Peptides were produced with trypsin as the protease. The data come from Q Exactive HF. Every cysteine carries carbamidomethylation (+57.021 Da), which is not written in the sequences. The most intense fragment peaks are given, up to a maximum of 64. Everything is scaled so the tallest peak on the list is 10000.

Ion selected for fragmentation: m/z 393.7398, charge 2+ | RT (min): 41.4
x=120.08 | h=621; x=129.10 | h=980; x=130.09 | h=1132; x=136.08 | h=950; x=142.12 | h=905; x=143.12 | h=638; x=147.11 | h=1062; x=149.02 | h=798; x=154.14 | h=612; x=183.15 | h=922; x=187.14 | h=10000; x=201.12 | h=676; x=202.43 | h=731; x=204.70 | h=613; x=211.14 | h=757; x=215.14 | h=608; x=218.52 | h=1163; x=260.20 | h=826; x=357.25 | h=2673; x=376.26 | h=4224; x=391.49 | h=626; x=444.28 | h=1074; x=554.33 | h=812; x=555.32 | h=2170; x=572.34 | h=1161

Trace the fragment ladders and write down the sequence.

The precursor at m/z 393.7398, charge 2+, has a neutral mass of 785.465 Da.

y ladder, starting at 19.018 for water plus a proton, read from the C-terminus:
y1 147.11: +128.09 = K
y2 260.20: +113.09 = L/I
y3 357.25: +97.05 = P
y4 444.28: +87.03 = S
y5 572.34: +128.06 = Q
Gap from the last y ion to MH+: 214.13 = possibly L/I + T

So far the sequence reads [214.13]QSPLK, with masses in place of the unread parts. Read L as L or I.

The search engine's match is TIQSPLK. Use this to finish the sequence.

TI weighs 214.132, for the gap of 214.13.
The whole peptide comes to 785.465 Da, against 785.465 measured.

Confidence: confident, 98%
Ions assigned: a2 = 187.14, y3 = 357.25, y5-NH3 = 555.32, y5 = 572.34, y1-NH3 = 130.09, y4 = 444.28, y1 = 147.11, y1-H2O = 129.10, internal PL-CO = 183.15, y2 = 260.20, y5-H2O = 554.33, internal PL = 211.14, b2 = 215.14